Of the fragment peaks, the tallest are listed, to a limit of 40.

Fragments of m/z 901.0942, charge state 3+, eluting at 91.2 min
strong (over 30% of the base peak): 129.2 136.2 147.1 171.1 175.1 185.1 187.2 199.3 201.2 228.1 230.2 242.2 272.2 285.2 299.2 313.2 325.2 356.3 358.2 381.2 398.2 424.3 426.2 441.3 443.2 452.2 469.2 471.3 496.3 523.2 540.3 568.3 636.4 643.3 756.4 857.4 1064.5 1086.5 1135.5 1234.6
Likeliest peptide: DANGINSNETSASLQLTQTLFDM(+15.99)SK [90%]
Modifications: oxidation on M23
Formula: C111H181N31O45S
Precursor error: +2.2 ppm
Bonds covered: 11 of 24
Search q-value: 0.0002
What each peak is: 147.1: y1 | 381.2: y3 | 496.3: y4 | 643.3: y5 | 756.4: y6 | 857.4: y7 | 1086.5: y9 | 187.2: b2 | 358.2: b4 | 471.3: b5 | 1234.6: b23(2+) | 568.3: b6-NH3

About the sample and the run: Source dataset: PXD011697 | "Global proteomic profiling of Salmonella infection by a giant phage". Species: Salmonella phage SPN3US. The proteins were cleaved with trypsin. Acquisition was done on Orbitrap Fusion Lumos. Low-resolution MS/MS; allow 0.5 m/z on fragment masses.